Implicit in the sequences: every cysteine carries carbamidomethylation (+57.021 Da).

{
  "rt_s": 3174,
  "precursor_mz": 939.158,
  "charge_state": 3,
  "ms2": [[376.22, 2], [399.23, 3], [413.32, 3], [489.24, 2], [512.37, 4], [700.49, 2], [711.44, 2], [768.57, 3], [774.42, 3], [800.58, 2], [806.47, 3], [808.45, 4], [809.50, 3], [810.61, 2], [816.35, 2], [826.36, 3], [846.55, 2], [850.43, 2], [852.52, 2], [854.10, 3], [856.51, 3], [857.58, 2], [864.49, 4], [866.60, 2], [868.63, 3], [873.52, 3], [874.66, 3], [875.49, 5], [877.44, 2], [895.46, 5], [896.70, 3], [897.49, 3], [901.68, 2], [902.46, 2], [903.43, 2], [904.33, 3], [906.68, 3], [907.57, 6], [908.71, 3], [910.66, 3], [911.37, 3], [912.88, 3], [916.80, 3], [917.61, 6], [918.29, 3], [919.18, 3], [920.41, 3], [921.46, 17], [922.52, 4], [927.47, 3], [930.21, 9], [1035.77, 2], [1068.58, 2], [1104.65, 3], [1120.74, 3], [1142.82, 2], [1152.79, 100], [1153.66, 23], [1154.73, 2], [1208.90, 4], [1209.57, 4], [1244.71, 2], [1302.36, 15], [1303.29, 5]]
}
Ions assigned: 911.37 -> y7, 1152.79 -> y20^2, 1302.36 -> y23^2, 399.23 -> b4, 512.37 -> b5, 864.49 -> b9
Likeliest peptide: LVDAIPALADELVM(ox)EHGNLMEHLLR (toss-up, 45%); LVDAIPALADELVMEHGNLM(ox)EHLLR (toss-up, 40%)
Precursor neutral mass: 2814.452 Da

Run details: Recorded for this sample: run type: standard; material: synthetic tryptic peptide pool. Instrument used: Orbitrap Fusion ETD. Fragmentation used: CID. Low-resolution MS/MS; allow 0.5 m/z on fragment masses. Sample: chemically synthesised peptides.